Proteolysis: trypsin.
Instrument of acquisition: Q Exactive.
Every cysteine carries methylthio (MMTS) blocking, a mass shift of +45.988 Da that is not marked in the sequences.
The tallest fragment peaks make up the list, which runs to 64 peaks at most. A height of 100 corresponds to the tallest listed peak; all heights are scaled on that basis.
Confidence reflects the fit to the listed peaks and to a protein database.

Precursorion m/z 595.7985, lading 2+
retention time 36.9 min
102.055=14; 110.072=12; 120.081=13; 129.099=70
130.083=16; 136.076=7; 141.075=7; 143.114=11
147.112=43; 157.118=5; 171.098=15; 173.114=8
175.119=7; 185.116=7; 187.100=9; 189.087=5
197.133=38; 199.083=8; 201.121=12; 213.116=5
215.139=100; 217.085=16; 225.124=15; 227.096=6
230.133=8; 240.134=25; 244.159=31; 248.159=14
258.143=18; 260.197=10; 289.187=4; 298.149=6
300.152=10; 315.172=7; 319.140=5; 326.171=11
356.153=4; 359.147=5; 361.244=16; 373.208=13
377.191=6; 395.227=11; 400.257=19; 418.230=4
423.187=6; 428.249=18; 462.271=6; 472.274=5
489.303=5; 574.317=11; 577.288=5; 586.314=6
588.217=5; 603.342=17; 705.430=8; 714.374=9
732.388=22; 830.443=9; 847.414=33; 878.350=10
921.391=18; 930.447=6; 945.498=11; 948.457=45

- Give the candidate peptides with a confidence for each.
  ELTDENQTLK
Probability correct: 0.99
Also possible: none

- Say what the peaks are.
  102.055 -> a1; 147.112 -> y1; 215.139 -> a2; 225.124 -> b2-H2O; 260.197 -> y2; 326.171 -> b3-H2O; 361.244 -> y3; 472.274 -> y4-NH3; 489.303 -> y4; 586.314 -> y5-NH3; 603.342 -> y5; 714.374 -> y6-H2O; 732.388 -> y6; 847.414 -> y7; 930.447 -> y8-H2O; 948.457 -> y8
Looks chimeric with: LEGNTVGVEAAK (2+), giving 289.187 -> y3; 418.230 -> y4; 574.317 -> y6; 945.498 -> y10